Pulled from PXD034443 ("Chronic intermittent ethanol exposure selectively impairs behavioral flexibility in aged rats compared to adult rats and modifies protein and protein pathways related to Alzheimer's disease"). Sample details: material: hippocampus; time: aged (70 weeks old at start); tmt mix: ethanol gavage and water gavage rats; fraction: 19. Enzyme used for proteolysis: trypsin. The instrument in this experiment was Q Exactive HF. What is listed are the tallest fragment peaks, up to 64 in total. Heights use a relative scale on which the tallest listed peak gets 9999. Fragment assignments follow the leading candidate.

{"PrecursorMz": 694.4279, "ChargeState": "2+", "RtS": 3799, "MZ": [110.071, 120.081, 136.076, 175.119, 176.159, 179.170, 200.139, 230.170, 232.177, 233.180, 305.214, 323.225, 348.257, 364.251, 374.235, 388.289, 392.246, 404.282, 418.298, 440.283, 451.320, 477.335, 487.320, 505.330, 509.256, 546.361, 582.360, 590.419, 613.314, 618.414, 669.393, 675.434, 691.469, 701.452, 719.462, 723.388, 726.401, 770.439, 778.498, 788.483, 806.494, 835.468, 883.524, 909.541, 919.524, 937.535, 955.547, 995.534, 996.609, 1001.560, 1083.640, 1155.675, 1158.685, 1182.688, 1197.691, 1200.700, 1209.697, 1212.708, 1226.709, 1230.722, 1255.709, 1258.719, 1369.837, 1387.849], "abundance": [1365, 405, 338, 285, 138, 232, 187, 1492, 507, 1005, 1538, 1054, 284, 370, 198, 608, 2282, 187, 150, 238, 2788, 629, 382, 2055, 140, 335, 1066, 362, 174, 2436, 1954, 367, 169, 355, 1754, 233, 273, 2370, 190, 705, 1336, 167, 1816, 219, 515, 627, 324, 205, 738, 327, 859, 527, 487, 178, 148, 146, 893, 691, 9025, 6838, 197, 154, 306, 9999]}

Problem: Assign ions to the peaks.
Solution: 451.320 is y1, 582.360 is y2, 669.393 is y3, 770.439 is y4, 883.524 is y5, 996.609 is y6, 392.246 is b1, 505.330 is b2, 618.414 is b3, 719.462 is b4, 806.494 is b5, 937.535 is b6, 487.320 is b2-H2O, 701.452 is b4-H2O, 788.483 is b5-H2O, 919.524 is b6-H2O, 364.251 is a1, 477.335 is a2, 590.419 is a3, 691.469 is a4, 778.498 is a5, 909.541 is a6, 1387.849 is parent, 305.214 is intact tag

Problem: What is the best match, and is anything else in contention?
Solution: [TMTpro]-SILTSMK[TMTpro] (near certain)

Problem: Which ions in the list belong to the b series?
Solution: b1, b2, b3, b4, b5 and b6.

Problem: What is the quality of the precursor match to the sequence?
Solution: Compared with the calculated m/z (694.4274), the error amounts to +0.8 ppm.

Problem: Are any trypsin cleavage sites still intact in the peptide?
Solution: No missed sites.